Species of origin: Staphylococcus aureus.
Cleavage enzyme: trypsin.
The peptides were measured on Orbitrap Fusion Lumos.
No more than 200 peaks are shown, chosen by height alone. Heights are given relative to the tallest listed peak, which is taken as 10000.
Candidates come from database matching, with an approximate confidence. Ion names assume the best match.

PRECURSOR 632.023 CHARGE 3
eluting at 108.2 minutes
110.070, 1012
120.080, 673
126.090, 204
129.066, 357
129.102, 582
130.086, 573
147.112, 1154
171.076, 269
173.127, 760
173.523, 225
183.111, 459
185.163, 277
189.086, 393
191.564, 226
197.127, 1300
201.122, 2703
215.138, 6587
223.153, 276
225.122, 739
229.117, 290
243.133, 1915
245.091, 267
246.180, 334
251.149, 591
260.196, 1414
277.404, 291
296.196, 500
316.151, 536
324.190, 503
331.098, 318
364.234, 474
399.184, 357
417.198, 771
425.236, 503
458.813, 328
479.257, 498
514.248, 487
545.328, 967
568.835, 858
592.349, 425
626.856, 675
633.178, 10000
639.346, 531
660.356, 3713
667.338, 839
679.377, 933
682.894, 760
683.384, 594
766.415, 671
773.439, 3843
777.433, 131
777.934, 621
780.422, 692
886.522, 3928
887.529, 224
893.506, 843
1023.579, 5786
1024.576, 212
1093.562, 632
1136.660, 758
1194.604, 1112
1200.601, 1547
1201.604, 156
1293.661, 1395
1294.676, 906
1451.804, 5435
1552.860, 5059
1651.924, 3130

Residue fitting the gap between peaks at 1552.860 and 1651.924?
The peaks are 99.064 apart, matching valine (V) with residue mass 99.068.

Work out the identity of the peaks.
* 110.070 = H immonium
* 129.102 = y1-18
* 130.086 = y1-17
* 147.112 = y1
* 171.076 = internal TS-18
* 173.127 = internal VT-28
* 183.111 = internal VT-18
* 189.086 = internal TS
* 201.122 = internal VT
* 215.138 = a2
* 223.153 = internal LH-28
* 225.122 = b2-18
* 229.117 = internal LD
* 243.133 = b2
* 251.149 = internal LH
* 260.196 = y2
* 316.151 = internal SLD
* 324.190 = b3-18
* 364.234 = internal LHL
* 417.198 = internal TSLD
* 425.236 = b4-18
* 479.257 = internal LDLH
* 545.328 = y5
* 568.835 = y10^2
* 660.356 = y6
* 682.894 = y12^2
* 773.439 = y7
* 886.522 = y8
* 887.529 = y8 isotope
* 1023.579 = y9
* 1024.576 = y9 isotope
* 1136.660 = y10
* 1451.804 = y13
* 1552.860 = y14
* 1651.924 = y15

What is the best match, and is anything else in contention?
EIVTSLDLHLIN[Deamidated]GEVIK
Conf.: secure, 99%

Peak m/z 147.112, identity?
m/z 147.112 corresponds to y1, i.e. the last residue (K), charge 1+.

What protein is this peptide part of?
Uncharacterized protein (GO814_12305, A0A5P6T6B8), residues 16 to 32 (not unique: other genes encoding it, 6).